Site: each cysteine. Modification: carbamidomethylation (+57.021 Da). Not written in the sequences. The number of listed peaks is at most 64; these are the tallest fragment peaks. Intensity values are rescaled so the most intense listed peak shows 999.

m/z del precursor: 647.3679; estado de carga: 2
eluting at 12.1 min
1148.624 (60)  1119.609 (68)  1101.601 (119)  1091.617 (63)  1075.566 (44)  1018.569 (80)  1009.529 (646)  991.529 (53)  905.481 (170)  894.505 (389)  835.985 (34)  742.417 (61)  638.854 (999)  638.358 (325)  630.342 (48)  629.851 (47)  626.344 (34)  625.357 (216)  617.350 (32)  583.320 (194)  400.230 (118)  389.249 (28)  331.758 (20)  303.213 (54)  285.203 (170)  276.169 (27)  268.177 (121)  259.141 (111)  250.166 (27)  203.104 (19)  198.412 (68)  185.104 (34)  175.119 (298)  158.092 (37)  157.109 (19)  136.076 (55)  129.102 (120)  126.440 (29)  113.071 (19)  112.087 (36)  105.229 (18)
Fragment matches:
imm(R-NH3)	112.087
imm(Y)	136.076
y_1-H2O	157.109
y_1-NH3	158.092
y_1	175.119
y_2-NH3	259.141
b_2-NH3	268.177
y_2	276.169
b_2	285.203
y_3	389.249
b_3	400.230
y_10++	583.320
precursor-H2O++	638.358
precursor-NH3++	638.854
b_7	742.417
y_8	894.505
b_8	905.481
y_9-H2O	991.529
y_9	1009.529
b_9	1018.569
a_10	1091.617
b_10-H2O	1101.601
b_10	1119.609
Interpretation: KRDGTALYLTR
Confidence: secure
Alternatives: none close
Elemental formula: C56H96N18O17; Calculated mass: 1292.7201 Da; Precursor error: +0.9 ppm; From protein: arginine--tRNA ligase (SMACR_08028, A0A8S8ZRE2); Protein positions: 460-470; Taxon: Sordaria macrospora; Precursor neutral mass: 1292.721 Da; Residues whose order the peaks leave open: G4-L7

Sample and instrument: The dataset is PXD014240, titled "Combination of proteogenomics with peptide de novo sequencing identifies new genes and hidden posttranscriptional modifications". Organism(s): Sordaria macrospora. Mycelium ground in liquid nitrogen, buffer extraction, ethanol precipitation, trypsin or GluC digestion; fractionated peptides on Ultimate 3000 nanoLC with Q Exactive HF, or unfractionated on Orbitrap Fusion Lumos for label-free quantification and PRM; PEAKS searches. Sample conditions: strain: R19027 (wild type); genotype: wild type; genome: PRJNA391581; material: mycelium; time: 7 days; medium: BMM liquid medium; method: trypsin digestion, pH 8. Digestion enzyme: trypsin.